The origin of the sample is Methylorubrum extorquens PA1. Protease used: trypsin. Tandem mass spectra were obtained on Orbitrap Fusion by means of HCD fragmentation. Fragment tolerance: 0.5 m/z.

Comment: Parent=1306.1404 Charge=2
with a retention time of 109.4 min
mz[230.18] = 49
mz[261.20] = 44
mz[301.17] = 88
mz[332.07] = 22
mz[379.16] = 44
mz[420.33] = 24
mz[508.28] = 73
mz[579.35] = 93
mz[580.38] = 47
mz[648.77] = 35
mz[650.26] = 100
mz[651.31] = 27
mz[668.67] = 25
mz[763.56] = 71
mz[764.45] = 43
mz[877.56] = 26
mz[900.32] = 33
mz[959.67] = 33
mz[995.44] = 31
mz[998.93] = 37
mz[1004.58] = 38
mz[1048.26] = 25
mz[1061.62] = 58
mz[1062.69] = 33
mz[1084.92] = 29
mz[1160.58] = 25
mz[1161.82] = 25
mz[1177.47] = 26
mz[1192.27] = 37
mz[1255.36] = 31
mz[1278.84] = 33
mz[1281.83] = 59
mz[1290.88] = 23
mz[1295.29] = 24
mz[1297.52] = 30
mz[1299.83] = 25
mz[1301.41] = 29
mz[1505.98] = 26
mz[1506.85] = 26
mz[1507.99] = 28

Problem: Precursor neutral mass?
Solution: 2610.266 Da, i.e. (m/z − 1.00728) × 2.

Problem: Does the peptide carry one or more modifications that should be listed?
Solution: No modifications to list.

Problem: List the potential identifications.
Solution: TQAFMEALDVDETVGQLLAAEGFR
Probability correct: 99%
Could also be: nothing close

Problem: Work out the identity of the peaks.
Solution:
y3 379.16
y4 508.28
y5 579.35
y6 650.26
y7 763.56
y9 1004.58
y10 1061.62
y11 1160.58
y14 1505.98
b2 230.18
b3 301.17
a4 420.33
y5 iso1 580.38
y6 iso1 651.31
y7 iso1 764.45
y10 iso1 1062.69
y14 iso1 1506.85